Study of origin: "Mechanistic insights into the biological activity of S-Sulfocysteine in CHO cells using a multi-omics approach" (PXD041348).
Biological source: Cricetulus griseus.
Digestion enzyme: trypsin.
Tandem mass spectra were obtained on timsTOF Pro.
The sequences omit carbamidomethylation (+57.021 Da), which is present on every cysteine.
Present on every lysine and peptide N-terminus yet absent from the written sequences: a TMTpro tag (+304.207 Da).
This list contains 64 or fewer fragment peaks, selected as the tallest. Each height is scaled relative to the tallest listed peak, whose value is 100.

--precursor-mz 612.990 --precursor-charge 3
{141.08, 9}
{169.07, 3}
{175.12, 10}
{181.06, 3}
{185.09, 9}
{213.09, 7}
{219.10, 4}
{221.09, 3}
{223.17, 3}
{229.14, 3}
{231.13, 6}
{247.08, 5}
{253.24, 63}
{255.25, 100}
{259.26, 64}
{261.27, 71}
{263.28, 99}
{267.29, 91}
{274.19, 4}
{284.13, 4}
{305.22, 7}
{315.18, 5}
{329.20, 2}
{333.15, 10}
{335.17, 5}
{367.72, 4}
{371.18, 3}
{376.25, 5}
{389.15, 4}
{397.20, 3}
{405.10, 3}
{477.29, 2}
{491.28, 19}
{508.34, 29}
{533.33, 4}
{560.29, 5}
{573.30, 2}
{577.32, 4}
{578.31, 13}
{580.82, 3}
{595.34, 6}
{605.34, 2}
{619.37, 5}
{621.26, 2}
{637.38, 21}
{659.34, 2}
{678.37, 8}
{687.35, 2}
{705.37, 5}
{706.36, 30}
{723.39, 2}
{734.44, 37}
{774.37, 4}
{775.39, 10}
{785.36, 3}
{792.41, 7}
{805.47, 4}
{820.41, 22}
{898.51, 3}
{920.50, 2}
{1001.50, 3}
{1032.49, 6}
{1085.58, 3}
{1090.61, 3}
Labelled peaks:
m/z 734.44: y4
m/z 706.36: b4
m/z 508.34: y2
m/z 820.41: b5
m/z 637.38: y3
m/z 491.28: b2
m/z 578.31: b3
m/z 678.37: a4
m/z 792.41: a5
m/z 1032.49: b7
m/z 619.37: y3-H2O
m/z 376.25: b1
m/z 560.29: b3-H2O
m/z 367.72: y4^2
m/z 284.13: int. PDA
m/z 805.47: y5
m/z 920.50: y6
Proposed sequence: ADSQNPDAPEGK (very high, 99%)
Molecular formula: C65[13C]14H127N17[15N]4O28 | Theoretical neutral mass: 1835.9511 Da | Bonds covered: 10 of 11 | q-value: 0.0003 | From protein: Coatomer subunit alpha (Copa, G3H7Y0) | Residues: 400-411 | Organism: Cricetulus griseus | Precursor neutral mass: 1835.948 Da | Peptide ends: one end was not made by the enzyme